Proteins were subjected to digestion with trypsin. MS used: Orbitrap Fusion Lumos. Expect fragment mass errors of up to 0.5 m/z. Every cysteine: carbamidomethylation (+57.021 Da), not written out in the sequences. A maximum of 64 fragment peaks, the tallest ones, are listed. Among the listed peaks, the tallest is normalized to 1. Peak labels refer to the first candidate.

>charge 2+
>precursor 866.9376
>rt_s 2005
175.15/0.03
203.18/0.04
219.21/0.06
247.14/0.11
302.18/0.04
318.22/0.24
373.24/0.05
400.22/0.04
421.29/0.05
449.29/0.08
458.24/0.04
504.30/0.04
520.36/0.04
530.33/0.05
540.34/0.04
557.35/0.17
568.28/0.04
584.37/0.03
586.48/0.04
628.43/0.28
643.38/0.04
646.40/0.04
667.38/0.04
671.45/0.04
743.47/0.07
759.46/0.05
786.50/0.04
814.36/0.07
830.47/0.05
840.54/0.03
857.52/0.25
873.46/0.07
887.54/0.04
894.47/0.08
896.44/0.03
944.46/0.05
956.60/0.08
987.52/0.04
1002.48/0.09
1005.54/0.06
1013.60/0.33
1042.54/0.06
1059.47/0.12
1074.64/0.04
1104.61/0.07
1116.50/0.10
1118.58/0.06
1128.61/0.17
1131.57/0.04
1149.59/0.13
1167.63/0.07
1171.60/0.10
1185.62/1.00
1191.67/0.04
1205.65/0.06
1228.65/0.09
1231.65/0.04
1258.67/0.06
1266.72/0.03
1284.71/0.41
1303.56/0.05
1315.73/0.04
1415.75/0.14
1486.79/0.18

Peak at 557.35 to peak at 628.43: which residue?
With a residue mass of 71.04, alanine (A) matches the gap of 71.08.

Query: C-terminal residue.
R (arginine).

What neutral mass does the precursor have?
Result 1731.861 Da; calc: (m/z − 1.00728) × 2.

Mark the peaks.
175.15 (y1); 557.35 (y5); 628.43 (y6); 743.47 (y7); 857.52 (y8); 956.60 (y9); 1013.60 (y10); 1128.61 (y11); 1185.62 (y12); 1284.71 (y13); 1415.75 (y14); 1486.79 (y15); 247.14 (b2); 318.22 (b3); 449.29 (b4); 540.34 (y5-17); 840.54 (y8-17); 1167.63 (y12-18); 1266.72 (y13-18); 530.33 (b5-18); 759.46 (b8-18); 219.21 (a2); 421.29 (a4); 520.36 (a5)

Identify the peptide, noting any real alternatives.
{"FVAMVGDGVNDAPALTR": "99%"}

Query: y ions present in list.
y1, y5, y6, y7, y8, y9, y10, y11, y12, y13, y14 and y15.

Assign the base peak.
The peak at m/z 1185.62 is the ion y12, which here means the last 12 residues (GDGVNDAPALTR), charge 1+.

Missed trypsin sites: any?
None.

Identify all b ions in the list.
b2, b3 and b4.